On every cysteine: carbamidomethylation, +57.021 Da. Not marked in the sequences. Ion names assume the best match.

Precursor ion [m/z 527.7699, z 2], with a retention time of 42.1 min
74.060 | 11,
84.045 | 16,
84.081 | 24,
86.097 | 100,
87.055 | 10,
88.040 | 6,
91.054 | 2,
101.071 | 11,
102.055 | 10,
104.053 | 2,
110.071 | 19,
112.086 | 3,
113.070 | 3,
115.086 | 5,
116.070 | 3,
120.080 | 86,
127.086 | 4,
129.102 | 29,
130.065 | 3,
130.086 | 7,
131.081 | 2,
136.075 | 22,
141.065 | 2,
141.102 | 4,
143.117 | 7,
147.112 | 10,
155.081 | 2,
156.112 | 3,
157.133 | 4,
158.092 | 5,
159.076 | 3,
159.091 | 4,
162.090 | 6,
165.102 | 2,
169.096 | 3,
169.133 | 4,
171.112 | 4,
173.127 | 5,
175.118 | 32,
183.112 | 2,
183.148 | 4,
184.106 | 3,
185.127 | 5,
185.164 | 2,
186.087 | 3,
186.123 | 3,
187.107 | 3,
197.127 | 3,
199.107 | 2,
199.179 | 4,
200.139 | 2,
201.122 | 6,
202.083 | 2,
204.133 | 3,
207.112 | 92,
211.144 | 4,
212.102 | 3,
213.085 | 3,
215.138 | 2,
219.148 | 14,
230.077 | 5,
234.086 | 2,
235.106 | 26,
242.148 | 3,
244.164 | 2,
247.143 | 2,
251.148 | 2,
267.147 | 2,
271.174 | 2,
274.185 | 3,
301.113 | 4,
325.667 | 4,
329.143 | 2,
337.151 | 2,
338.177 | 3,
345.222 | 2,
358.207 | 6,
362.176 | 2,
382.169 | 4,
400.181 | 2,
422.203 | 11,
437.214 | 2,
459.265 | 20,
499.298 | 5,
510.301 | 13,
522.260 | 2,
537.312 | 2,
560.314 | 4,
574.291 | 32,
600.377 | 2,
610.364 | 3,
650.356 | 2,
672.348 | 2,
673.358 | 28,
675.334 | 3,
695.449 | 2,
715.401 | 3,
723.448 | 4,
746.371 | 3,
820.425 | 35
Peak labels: 87.055 [N immonium], 88.040 [D immonium], 112.086 [R-NH3 immonium], 120.080 [F immonium], 143.117 [internal AV-CO], 158.092 [y1-NH3], 171.112 [internal AV], 175.118 [y1], 186.087 [internal NA], 202.083 [internal DN-CO], 207.112 [a2], 219.148 [internal FV-CO], 230.077 [internal DN], 235.106 [b2], 247.143 [internal FV], 274.185 [y2], 301.113 [internal DNA], 329.143 [internal VDN], 345.222 [y3], 400.181 [internal VDNA], 459.265 [y4], 574.291 [y5], 673.358 [y6], 820.425 [y7]
Top hit: SFFVDNAVR [0.99]
Monoisotopic mass: 1053.5243 Da | Cleavages seen: 7 of 8 | Protein match: SET domain-containing protein (PTTT1_LOCUS1193, A0A8J9SD01) | Position in protein: 259-267 | Measured neutral mass: 1053.525 Da | Order not fixed by the main ion series: S1-F2

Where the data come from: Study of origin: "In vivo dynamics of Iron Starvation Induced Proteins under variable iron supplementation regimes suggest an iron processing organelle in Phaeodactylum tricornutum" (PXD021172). Derived from Phaeodactylum tricornutum. Sample conditions: material: cells. Cleavage enzyme: trypsin. Measured on Q Exactive Plus.